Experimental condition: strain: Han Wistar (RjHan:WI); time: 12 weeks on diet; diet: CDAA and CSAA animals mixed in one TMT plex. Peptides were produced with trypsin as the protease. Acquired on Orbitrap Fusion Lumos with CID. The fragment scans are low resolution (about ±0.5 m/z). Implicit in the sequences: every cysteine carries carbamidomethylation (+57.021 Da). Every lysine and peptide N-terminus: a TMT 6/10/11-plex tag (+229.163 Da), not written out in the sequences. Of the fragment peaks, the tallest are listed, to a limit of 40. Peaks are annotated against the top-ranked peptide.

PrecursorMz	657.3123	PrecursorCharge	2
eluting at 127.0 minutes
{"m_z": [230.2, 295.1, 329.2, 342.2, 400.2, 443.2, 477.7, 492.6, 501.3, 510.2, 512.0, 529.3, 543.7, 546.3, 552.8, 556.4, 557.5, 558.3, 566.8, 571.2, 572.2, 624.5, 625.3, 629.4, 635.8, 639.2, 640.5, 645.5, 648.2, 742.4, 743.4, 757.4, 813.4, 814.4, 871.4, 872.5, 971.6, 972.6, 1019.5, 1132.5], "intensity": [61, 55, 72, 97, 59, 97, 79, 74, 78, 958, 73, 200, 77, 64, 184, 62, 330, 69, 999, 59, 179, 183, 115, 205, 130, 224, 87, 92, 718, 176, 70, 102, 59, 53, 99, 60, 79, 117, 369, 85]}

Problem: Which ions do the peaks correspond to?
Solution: 295.1: y2+ +LY | 557.5: y4+ +DM[+15.9949] | 742.4: y6+ +GQ | 871.4: y7+ +E | 443.2: b2+ +NV | 572.2: b3+ +E | 629.4: b4+ +G | 757.4: b5+ +Q | 1019.5: b7+ +DM[+15.9949] | 1132.5: b8+ +L | 648.2: p-H2O++ | 743.4: y6+ 13C

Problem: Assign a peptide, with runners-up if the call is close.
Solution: NVEGQDM[+15.9949]LY (very strong)

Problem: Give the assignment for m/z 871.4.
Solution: The peak at m/z 871.4 comes from y7+, that is, the last 7 residues (EGQDMLY), charge 1+.

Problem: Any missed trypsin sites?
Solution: Missed sites: 0.